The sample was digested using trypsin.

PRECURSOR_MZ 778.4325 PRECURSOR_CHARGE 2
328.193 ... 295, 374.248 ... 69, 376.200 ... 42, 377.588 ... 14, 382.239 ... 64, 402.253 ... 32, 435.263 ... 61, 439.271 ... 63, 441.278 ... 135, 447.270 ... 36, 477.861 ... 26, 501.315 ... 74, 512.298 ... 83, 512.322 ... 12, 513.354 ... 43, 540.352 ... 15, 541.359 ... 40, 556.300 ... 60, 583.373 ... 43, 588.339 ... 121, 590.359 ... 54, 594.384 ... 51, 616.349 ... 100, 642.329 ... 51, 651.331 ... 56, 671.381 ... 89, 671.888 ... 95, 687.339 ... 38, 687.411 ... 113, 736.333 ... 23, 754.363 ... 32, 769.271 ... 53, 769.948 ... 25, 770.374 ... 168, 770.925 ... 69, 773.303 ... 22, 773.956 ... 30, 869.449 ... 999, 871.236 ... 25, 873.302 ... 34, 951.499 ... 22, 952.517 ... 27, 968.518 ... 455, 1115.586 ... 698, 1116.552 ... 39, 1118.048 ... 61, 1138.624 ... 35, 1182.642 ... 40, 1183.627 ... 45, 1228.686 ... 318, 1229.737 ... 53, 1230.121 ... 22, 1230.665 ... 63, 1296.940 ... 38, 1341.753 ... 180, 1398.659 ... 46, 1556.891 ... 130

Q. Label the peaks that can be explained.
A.
mz,ion
512.30,y4
770.37,y6
869.45,y7
968.52,y8
1115.59,y9
1228.69,y10
1341.75,y11
671.38,y11++
328.19,b3
441.28,b4
588.34,b5
687.41,b6
951.50,y8-NH3
671.89,y11++ M+1

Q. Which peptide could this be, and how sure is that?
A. DVLLFVVEEHLSR 99%

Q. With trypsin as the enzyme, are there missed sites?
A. Missed sites: 0.

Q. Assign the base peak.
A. Identity of m/z 869.449: y7 - the last 7 residues (VEEHLSR), charge 1+.